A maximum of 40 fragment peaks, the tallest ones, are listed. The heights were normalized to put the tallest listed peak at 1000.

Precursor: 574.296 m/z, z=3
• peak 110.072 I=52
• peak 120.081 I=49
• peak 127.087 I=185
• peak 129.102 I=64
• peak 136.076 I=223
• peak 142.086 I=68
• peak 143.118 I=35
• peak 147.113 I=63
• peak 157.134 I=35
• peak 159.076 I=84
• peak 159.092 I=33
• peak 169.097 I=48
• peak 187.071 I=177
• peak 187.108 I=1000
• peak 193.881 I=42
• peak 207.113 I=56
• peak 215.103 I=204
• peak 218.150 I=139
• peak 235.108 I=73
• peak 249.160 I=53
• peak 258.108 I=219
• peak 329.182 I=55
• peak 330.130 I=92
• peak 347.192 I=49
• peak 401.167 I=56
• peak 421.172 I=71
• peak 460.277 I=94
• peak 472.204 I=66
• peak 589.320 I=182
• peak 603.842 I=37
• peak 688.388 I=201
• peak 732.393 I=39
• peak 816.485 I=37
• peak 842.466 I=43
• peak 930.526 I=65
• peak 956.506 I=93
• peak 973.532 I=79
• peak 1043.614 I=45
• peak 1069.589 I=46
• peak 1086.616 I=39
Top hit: DVDAAYLNK[Carbamyl]VELEAK
Reliability: likely, 80%
Could also be: [Carbamyl]-DVDAAYLNKVELEAK (unlikely, 20%)
Taxon: Homo sapiens
Identified fragments (best match):
y1-H2O 129.102
immonium Y 136.076
y1 147.113
int. DA-CO 159.076
int. DA 187.071
a2 187.108
int. AY-CO 207.113
b2 215.103
y2 218.150
int. AY 235.108
int. DAA 258.108
y3-H2O 329.182
b3 330.130
y3 347.192
b4 401.167
int. DAAY 421.172
y4 460.277
b5 472.204
y5 589.320
y6 688.388
y7-NH3 842.466
y8-NH3 956.506
y8 973.532
y9-NH3 1069.589
y9 1086.616

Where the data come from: The sample was taken from Homo sapiens. Conditions of this sample: material: saliva; clinical group: healthy; fraction: 4. The digest was prepared with trypsin. Fragmentation technique: HCD.